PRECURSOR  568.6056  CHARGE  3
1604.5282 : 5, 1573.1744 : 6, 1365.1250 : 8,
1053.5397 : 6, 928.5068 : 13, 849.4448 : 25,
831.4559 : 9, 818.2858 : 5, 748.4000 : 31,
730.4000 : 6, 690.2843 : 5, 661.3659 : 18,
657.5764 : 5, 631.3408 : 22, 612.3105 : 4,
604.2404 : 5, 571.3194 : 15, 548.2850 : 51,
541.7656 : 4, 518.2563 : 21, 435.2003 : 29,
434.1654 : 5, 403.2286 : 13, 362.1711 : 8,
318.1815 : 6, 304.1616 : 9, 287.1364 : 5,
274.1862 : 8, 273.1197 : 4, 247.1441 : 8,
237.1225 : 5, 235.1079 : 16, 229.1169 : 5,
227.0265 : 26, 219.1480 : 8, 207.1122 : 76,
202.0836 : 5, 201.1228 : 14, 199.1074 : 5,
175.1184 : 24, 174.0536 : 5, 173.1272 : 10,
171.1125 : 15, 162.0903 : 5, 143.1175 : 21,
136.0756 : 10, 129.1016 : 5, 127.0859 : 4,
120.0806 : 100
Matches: {"SFGGGTGSGFTSLLMER": "99%"}
Precursor mass error: -2.1 ppm
Matched intensity: 61%
Bond coverage: 9 of 16
Peak annotations: [(120.0806, "immonium F"), (173.1272, "int. SL-CO"), (175.1184, "y1"), (201.1228, "int. SL"), (202.0836, "int. GSG"), (207.1122, "a2"), (235.1079, "b2"), (273.1197, "int. GGGT"), (287.1364, "y2-NH3"), (304.1616, "y2"), (435.2003, "y3"), (548.2850, "y4"), (661.3659, "y5"), (690.2843, "b9-H2O"), (730.4000, "y6-H2O"), (748.4000, "y6"), (849.4448, "y7"), (1053.5397, "y9")]
Apparently also in the isolation window: AVFVDLEPTVIDEVR (3+), giving b2 171.1125, y2 274.1862, b3 318.1815, y3 403.2286, y4 518.2563, y5 631.3408, y7 831.4559, y8 928.5068

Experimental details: organism=Homo sapiens. Experimental condition: strain: HepG2-NTCP-K7; material: cell extract; time: 5 min; extract: streptavidin bead pull-down, urea elution. Digestion of the proteins employed trypsin. Note that the data were acquired on Orbitrap Exploris 480 with HCD fragmentation.